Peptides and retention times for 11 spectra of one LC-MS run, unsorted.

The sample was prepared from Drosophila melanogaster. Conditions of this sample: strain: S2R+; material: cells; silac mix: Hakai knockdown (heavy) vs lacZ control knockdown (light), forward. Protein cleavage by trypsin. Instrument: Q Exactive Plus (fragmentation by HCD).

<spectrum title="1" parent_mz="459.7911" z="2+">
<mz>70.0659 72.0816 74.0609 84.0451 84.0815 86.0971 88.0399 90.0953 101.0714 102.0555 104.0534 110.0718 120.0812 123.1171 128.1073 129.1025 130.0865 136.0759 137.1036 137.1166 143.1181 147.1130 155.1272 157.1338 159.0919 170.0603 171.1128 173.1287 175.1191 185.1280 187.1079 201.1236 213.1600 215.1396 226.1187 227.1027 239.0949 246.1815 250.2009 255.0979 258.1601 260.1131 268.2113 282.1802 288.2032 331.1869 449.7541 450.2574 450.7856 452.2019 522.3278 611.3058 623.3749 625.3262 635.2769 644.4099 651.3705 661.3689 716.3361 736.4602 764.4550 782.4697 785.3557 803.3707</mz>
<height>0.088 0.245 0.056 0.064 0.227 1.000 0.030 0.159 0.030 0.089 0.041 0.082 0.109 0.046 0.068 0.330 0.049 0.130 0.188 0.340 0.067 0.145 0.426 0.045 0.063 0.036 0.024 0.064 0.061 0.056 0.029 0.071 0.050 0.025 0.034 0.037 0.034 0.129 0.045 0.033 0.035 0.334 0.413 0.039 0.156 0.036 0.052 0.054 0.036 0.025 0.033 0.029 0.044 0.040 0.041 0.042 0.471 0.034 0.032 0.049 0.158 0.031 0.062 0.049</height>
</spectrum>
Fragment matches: {"155.1272": "y1 +K(+8.01)", "268.2113": "y2 +L", "522.3278": "b4", "651.3705": "b5 +E", "764.4550": "b6 +L", "137.1166": "y1-H2O", "250.2009": "y2-H2O", "623.3749": "a5", "736.4602": "a6", "450.7856": "precursor-H2O 2+", "84.0451": "imm(E-H2O)", "86.0971": "imm(L/I)", "102.0555": "imm(E)"}
ID: LR(+10.01)ELELK(+8.01) - high
RT: 40.0 min

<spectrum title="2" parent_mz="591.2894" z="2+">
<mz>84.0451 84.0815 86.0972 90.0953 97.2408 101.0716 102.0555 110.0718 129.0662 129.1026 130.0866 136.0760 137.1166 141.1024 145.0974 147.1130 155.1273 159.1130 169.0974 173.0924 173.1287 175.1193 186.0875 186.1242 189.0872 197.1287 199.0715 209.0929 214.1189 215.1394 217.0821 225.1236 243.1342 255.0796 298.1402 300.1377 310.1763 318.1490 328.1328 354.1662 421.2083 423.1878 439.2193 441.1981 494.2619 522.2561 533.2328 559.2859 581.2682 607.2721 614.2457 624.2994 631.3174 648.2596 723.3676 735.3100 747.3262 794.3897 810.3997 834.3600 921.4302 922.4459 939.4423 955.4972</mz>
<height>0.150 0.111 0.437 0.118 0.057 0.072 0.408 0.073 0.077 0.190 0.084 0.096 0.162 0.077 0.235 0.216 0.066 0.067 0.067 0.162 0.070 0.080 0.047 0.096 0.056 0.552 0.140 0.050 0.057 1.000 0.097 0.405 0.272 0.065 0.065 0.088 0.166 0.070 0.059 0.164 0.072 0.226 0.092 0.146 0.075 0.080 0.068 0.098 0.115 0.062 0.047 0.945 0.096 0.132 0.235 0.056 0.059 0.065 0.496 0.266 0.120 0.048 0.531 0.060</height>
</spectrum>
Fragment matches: {"147.1130": "y1 +K", "310.1763": "y2 +Y", "439.2193": "y3 +Q(+0.98)", "624.2994": "y5 +GQ", "723.3676": "y6 +V", "810.3997": "y7 +S", "939.4423": "y8 +E", "243.1342": "b2 +EI", "129.1026": "y1-H2O", "130.0866": "y1-NH3", "421.2083": "y3-H2O", "607.2721": "y5-NH3", "921.4302": "y8-H2O", "225.1236": "b2-H2O", "354.1662": "b3-H2O", "441.1981": "b4-H2O", "102.0555": "a1", "215.1394": "a2", "186.0875": "GQ internal", "189.0872": "ES-CO internal", "199.0715": "ES-H2O internal", "217.0821": "ES internal", "84.0451": "imm(E-H2O)", "84.0815": "imm(K-NH3)", "86.0972": "imm(L/I)", "101.0716": "imm(Q)", "136.0760": "imm(Y)"}
ID: EIESVGQQ(+0.98)YK - high
RT: 41.6 min

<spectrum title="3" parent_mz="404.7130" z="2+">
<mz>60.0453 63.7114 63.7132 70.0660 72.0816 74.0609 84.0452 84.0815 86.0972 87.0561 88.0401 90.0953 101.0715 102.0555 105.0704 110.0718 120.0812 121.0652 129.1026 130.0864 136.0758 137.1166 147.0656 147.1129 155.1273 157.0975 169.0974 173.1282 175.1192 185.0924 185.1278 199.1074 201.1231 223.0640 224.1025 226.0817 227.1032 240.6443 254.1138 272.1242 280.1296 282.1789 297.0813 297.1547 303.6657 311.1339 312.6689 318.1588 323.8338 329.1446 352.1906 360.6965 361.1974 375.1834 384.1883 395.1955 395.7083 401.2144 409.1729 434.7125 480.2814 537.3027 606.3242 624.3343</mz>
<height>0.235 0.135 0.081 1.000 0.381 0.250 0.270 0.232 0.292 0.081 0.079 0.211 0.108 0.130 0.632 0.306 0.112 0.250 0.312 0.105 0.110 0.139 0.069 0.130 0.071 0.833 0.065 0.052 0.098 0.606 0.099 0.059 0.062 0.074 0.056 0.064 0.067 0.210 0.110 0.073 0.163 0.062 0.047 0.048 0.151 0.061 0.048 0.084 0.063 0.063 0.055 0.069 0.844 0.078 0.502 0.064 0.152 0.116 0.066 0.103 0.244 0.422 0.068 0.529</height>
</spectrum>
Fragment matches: {"185.1278": "y1 +R(+10.01)", "282.1789": "y2 +P", "480.2814": "y4 +PT", "240.6443": "y4 2+", "537.3027": "y5 +G", "624.3343": "y6 +S", "312.6689": "y6 2+", "361.1974": "y7 2+ +P", "185.0924": "b2 +SP", "272.1242": "b3 +S", "329.1446": "b4 +G", "606.3242": "y6-H2O", "303.6657": "y6-H2O 2+", "352.1906": "y7-H2O 2+", "254.1138": "b3-H2O", "311.1339": "b4-H2O", "60.0453": "a1", "157.0975": "a2", "395.7083": "precursor-H2O 2+", "199.1074": "PT internal", "70.0660": "imm(P)", "74.0609": "imm(T)"}
ID: SPSGPTPR(+10.01) - very high
RT: 12.5 min

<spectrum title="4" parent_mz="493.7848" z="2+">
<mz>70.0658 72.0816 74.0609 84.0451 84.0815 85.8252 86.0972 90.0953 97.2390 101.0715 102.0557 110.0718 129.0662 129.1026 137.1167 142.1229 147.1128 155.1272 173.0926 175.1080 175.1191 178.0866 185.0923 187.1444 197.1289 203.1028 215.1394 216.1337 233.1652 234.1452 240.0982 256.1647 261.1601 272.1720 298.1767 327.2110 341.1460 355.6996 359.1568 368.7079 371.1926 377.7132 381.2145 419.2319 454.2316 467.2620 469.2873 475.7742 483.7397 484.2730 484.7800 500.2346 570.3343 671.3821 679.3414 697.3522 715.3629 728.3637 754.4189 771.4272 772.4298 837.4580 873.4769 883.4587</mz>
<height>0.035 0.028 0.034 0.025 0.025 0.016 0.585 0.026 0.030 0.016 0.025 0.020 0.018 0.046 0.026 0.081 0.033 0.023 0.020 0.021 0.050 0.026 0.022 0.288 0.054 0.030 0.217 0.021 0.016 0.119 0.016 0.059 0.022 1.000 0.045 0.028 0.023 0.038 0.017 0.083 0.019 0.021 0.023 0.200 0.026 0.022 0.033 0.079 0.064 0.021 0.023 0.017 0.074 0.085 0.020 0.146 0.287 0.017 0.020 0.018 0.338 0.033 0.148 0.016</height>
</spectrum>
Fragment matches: {"155.1272": "y1 +K(+8.01)", "327.2110": "y3 +AT", "469.2873": "y5 +AA", "570.3343": "y6 +T", "671.3821": "y7 +T", "772.4298": "y8 +T", "873.4769": "y9 +T", "215.1394": "b2 +IT", "137.1167": "y1-H2O", "754.4189": "y8-H2O", "377.7132": "y8-H2O 2+", "197.1289": "b2-H2O", "298.1767": "b3-H2O", "187.1444": "a2", "484.7800": "precursor-H2O 2+", "74.0609": "imm(T)", "86.0972": "imm(L/I)"}
ID: ITTTTAAATK(+8.01) - very high
RT: 17.9 min

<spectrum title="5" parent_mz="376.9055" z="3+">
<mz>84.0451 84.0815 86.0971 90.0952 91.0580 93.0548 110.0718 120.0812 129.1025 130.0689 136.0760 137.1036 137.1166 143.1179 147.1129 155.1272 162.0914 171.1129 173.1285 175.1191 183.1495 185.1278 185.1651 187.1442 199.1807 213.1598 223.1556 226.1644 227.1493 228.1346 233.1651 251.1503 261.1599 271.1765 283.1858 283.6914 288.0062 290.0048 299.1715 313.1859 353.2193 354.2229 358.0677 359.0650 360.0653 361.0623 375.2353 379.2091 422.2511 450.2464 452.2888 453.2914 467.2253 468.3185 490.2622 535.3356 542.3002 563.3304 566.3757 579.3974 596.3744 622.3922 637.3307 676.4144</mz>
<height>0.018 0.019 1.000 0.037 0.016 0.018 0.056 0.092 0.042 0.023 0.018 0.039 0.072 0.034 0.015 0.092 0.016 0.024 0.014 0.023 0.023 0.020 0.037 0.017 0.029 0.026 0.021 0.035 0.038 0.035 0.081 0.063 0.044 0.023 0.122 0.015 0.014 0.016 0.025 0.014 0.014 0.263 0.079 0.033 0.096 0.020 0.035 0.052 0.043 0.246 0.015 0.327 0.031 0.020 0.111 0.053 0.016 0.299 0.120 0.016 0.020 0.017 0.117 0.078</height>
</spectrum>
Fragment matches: {"155.1272": "y1 +K(+8.01)", "226.1644": "y2 +A", "283.1858": "y3 +G", "354.2229": "y4 +A", "453.2914": "y5 +V", "227.1493": "y5 2+", "566.3757": "y6 +I", "283.6914": "y6 2+", "251.1503": "b2 +HL", "379.2091": "b4 +GA", "450.2464": "b5 +A", "563.3304": "b6 +L", "676.4144": "b7 +I", "137.1166": "y1-H2O", "223.1556": "a2", "422.2511": "a5", "535.3356": "a6", "143.1179": "LG-CO internal", "171.1129": "LG internal", "185.1278": "AL internal", "185.1651": "IV-CO internal", "213.1598": "IV internal", "228.1346": "VAG internal", "299.1715": "VAGA internal", "313.1859": "LGAA internal", "86.0971": "imm(L/I)", "110.0718": "imm(H)"}
ID: HLGAALIVAGAK(+8.01) - very high
RT: 58.9 min

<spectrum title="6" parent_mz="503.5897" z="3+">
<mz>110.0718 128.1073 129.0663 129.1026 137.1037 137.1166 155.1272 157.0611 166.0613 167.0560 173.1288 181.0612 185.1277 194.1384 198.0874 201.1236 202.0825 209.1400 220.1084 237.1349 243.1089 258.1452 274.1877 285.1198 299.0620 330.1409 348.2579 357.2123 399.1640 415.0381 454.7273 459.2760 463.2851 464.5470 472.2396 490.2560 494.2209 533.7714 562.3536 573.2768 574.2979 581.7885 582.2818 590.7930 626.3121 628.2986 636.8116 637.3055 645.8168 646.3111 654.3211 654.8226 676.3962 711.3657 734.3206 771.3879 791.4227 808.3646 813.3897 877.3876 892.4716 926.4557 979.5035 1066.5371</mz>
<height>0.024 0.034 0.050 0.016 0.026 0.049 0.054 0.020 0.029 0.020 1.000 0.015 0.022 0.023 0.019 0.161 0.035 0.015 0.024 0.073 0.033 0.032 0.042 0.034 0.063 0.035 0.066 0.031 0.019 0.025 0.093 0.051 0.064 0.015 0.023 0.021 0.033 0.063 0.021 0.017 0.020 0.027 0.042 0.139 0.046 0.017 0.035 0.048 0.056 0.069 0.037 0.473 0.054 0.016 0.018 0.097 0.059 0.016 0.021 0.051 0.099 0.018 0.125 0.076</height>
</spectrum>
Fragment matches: {"155.1272": "y1 +K(+8.01)", "348.2579": "y3 +GK(+8.01)", "463.2851": "y4 +D", "562.3536": "y5 +V", "676.3962": "y6 +N", "791.4227": "y7 +D", "892.4716": "y8 +T", "979.5035": "y9 +S", "490.2560": "y9 2+", "1066.5371": "y10 +S", "533.7714": "y10 2+", "590.7930": "y11 2+ +N", "626.3121": "y12 2+ +A", "654.8226": "y13 2+ +G", "711.3657": "y14 2+ +L", "201.1236": "b2 +SL", "258.1452": "b3 +G", "137.1166": "y1-H2O", "581.7885": "y11-H2O 2+", "582.2818": "y11-NH3 2+", "645.8168": "y13-H2O 2+", "646.3111": "y13-NH3 2+", "173.1288": "a2", "129.0663": "GA internal", "194.1384": "GK(+8.01) internal", "202.0825": "NS internal", "243.1089": "GAN internal", "330.1409": "GANS internal"}
ID: SLGANSSTDNVDGK(+8.01)K(+8.01) - very high
RT: 18.8 min

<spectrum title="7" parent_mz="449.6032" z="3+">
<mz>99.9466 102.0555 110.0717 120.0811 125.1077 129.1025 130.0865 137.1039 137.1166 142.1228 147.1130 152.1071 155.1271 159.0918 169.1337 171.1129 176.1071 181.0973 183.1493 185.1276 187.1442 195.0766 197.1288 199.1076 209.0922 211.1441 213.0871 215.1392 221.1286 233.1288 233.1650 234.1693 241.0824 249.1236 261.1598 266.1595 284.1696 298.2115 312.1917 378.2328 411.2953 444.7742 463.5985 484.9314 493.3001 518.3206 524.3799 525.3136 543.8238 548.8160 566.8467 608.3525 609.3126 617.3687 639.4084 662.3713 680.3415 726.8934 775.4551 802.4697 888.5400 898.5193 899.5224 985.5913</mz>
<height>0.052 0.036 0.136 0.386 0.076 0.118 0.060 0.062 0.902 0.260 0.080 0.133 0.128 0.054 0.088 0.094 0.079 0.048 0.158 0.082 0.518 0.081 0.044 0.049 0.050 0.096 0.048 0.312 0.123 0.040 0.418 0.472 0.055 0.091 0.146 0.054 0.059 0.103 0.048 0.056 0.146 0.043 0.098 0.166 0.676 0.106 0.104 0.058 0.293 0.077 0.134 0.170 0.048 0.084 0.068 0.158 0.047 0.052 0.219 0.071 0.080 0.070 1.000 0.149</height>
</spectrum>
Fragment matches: {"155.1271": "y1 +K(+8.01)", "284.1696": "y2 +E", "525.3136": "y4 +QI", "662.3713": "y5 +H", "775.4551": "y6 +L", "888.5400": "y7 +I", "444.7742": "y7 2+", "985.5913": "y8 +P", "493.3001": "y8 2+", "543.8238": "y9 2+ +T", "261.1598": "b2 +IF", "137.1166": "y1-H2O", "266.1595": "y2-H2O", "608.3525": "y10-H2O 2+", "233.1650": "a2", "312.1917": "TPI internal", "102.0555": "imm(E)", "110.0717": "imm(H)", "120.0811": "imm(F)"}
ID: IFTPILHQIEK(+8.01) - very high
RT: 86.8 min

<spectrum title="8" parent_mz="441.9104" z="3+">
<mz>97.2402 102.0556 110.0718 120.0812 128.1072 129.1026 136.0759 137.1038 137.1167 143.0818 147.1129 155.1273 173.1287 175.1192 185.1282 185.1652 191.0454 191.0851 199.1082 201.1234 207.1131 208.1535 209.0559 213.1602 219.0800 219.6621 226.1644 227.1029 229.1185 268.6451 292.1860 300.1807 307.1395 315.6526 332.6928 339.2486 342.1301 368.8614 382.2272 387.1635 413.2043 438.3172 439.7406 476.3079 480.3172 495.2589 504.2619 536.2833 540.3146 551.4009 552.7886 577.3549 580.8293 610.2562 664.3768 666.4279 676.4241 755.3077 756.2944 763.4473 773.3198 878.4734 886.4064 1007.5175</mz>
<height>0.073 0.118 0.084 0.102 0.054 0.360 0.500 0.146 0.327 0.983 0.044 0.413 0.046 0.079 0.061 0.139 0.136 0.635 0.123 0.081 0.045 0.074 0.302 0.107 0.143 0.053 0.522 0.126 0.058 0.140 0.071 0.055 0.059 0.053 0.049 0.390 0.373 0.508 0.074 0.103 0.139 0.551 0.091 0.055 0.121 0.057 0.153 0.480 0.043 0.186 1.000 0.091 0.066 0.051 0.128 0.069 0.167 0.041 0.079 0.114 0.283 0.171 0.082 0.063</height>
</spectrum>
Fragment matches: {"155.1273": "y1 +K(+8.01)", "226.1644": "y2 +A", "339.2486": "y3 +I", "438.3172": "y4 +V", "219.6621": "y4 2+", "551.4009": "y5 +I", "666.4279": "y6 +D", "580.8293": "y10 2+", "300.1807": "b2 +YK(+8.01)", "773.3198": "b6", "387.1635": "b6 2+", "886.4064": "b7 +I", "137.1167": "y1-H2O", "208.1535": "y2-H2O", "1007.5175": "y9-NH3", "504.2619": "y9-NH3 2+", "755.3077": "b6-H2O", "756.2944": "b6-NH3", "102.0556": "imm(E)", "136.0759": "imm(Y)"}
ID: YK(+8.01)DNEDIVIAK(+8.01) - very high
RT: 42.7 min

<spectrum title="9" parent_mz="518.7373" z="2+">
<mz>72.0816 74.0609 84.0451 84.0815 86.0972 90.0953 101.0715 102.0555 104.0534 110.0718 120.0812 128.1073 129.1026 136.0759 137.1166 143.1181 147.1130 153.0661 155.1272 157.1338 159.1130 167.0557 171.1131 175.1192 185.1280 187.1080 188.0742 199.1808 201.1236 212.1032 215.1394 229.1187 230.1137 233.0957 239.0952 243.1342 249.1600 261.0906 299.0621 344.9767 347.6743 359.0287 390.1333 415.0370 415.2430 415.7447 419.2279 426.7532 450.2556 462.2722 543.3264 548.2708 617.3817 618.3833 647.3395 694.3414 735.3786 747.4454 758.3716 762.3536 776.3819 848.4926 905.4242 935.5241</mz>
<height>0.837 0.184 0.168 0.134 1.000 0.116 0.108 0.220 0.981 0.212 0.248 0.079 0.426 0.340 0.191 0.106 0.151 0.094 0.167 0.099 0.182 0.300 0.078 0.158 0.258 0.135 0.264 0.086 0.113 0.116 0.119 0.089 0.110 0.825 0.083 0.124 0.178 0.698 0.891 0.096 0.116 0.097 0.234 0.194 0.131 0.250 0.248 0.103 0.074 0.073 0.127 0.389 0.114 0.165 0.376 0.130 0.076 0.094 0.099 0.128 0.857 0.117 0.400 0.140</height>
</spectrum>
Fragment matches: {"185.1280": "y1 +R(+10.01)", "419.2279": "y3 +SF", "548.2708": "y4 +E", "647.3395": "y5 +V", "776.3819": "y6 +E", "905.4242": "y7 +E", "261.0906": "b2 +ME", "390.1333": "b3 +E", "758.3716": "y6-H2O", "233.0957": "a2", "201.1236": "EV-CO internal", "229.1187": "EV internal", "72.0816": "imm(V)", "84.0451": "imm(E-H2O)", "102.0555": "imm(E)", "104.0534": "imm(M)", "120.0812": "imm(F)"}
ID: MEEVESFR(+10.01) - very high
RT: 50.1 min

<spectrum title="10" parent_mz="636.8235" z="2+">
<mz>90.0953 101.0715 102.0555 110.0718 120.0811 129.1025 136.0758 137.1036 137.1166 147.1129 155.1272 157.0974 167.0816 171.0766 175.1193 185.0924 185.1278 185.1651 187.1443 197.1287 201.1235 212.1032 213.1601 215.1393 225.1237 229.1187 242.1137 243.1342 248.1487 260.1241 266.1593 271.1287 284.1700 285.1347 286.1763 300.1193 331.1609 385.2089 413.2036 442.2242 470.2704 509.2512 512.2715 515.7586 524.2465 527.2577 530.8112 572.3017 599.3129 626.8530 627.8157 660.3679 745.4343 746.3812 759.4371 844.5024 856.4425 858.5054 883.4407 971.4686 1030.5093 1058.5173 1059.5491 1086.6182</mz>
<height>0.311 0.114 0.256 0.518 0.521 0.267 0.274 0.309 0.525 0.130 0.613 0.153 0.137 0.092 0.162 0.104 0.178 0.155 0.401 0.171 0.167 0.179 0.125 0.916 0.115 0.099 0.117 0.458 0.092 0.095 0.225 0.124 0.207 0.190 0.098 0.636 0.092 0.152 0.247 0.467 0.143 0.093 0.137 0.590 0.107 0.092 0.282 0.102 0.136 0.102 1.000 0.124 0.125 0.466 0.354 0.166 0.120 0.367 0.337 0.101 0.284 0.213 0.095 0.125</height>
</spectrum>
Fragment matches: {"155.1272": "y1 +K(+8.01)", "284.1700": "y2 +E", "470.2704": "y4 +SV", "599.3129": "y5 +E", "746.3812": "y6 +F", "883.4407": "y7 +H", "442.2242": "y7 2+", "1030.5093": "y8 +F", "515.7586": "y8 2+", "572.3017": "y9 2+ +I", "243.1342": "b2 +EI", "527.2577": "b4 +FH", "137.1166": "y1-H2O", "266.1593": "y2-H2O", "225.1237": "b2-H2O", "509.2512": "b4-H2O", "971.4686": "b8-H2O", "102.0555": "a1", "215.1393": "a2", "627.8157": "precursor-H2O 2+", "201.1235": "VE-CO internal", "229.1187": "VE internal", "285.1347": "FH internal", "110.0718": "imm(H)", "120.0811": "imm(F)"}
ID: EIFHFESVEK(+8.01) - very high
RT: 75.8 min

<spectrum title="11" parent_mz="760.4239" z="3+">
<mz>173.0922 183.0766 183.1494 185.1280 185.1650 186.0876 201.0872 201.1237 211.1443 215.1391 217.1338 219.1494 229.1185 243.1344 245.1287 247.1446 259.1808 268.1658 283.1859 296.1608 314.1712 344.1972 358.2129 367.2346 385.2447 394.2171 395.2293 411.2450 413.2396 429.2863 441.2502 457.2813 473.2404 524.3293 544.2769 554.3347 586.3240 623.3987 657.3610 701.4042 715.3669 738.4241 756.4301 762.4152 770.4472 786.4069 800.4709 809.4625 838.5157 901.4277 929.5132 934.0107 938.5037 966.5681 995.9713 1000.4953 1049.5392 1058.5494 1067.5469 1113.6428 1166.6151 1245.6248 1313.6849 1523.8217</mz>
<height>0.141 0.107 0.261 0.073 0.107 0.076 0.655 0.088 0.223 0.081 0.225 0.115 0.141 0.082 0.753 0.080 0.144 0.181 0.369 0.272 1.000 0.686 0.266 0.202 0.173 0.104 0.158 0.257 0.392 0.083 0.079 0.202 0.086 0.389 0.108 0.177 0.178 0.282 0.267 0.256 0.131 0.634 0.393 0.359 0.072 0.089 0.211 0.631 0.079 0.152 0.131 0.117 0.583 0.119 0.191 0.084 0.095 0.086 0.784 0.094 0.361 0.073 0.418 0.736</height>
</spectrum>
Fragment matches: {"283.1859": "y3 +GAK(+8.01)", "411.2450": "y4 +Q", "524.3293": "y5 +I", "623.3987": "y6 +V", "738.4241": "y7 +D", "809.4625": "y8 +A", "938.5037": "y9 +E", "1067.5469": "y10 +E", "1166.6151": "y11 +V", "1313.6849": "y12 +F", "1523.8217": "y14 +PI", "762.4152": "y14 2+", "934.0107": "y17 2+ +PFV", "201.0872": "b2 +EA", "314.1712": "b3 +I", "413.2396": "b4 +V", "657.3610": "b6 +PF", "756.4301": "b7 +V", "966.5681": "b9 +PI", "1113.6428": "b10 +F", "394.2171": "y4-NH3", "1049.5392": "y10-H2O", "183.0766": "b2-H2O", "296.1608": "b3-H2O", "395.2293": "b4-H2O", "173.0922": "a2", "385.2447": "a4", "183.1494": "PI-CO internal", "185.1280": "AI internal", "186.0876": "QG internal", "201.1237": "VE-CO internal", "211.1443": "PI internal", "217.1338": "PF-CO internal", "219.1494": "FV-CO internal", "229.1185": "VE internal", "245.1287": "PF internal", "247.1446": "FV internal", "344.1972": "VPF internal", "358.2129": "PIF internal", "441.2502": "PFVP internal", "457.2813": "IVPF internal", "554.3347": "PFVPI internal", "586.3240": "PIFVE internal", "701.4042": "PFVPIF internal", "715.3669": "PIFVEE internal"}
ID: EAIVPFVPIFVEEADVIQGAK(+8.01) - very high
RT: 154.6 min